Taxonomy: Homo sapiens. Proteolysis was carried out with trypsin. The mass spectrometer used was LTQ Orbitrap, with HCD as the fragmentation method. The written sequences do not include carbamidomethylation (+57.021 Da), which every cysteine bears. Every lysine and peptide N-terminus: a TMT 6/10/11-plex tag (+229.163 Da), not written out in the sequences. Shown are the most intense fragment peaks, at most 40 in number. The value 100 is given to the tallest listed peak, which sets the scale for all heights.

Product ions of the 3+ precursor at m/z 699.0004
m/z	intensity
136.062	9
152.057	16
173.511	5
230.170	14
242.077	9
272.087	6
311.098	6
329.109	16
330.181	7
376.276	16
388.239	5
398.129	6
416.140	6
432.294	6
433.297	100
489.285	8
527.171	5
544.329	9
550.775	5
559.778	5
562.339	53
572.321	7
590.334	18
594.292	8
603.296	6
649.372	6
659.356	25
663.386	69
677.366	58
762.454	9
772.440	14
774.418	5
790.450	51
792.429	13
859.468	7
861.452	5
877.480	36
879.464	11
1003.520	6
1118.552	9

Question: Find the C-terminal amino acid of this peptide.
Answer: K, lysine.

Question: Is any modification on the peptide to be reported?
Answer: Yep: phosphorylation on S9.

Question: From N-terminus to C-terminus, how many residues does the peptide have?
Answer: 16 amino acid residues.

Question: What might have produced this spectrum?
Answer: ASTTSLSGS[Phospho]DSETEGK
Estimated confidence: fairly confident

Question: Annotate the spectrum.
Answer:
376.276 y1 +K
433.297 y2 +G
562.339 y3 +E
663.386 y4 +T
792.429 y5 +E
879.464 y6 +S
388.239 b2 +AS
489.285 b3 +T
590.334 b4 +T
677.366 b5 +S
790.450 b6 +L
877.480 b7 +S
544.329 y3-H2O
774.418 y5-H2O
861.452 y6-H2O
572.321 b4-H2O
659.356 b5-H2O
772.440 b6-H2O
859.468 b7-H2O
1003.520 b9-H3PO4
1118.552 b10-H3PO4
649.372 a5
762.454 a6
230.170 whole tag

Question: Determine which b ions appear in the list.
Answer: b2, b3, b4, b5, b6 and b7.

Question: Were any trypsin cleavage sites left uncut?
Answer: Zero missed sites.

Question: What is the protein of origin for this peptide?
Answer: Cap-specific mRNA (nucleoside-2'-O-)-methyltransferase 1 (CMTR1, Q8N1G2), residues 45 to 60.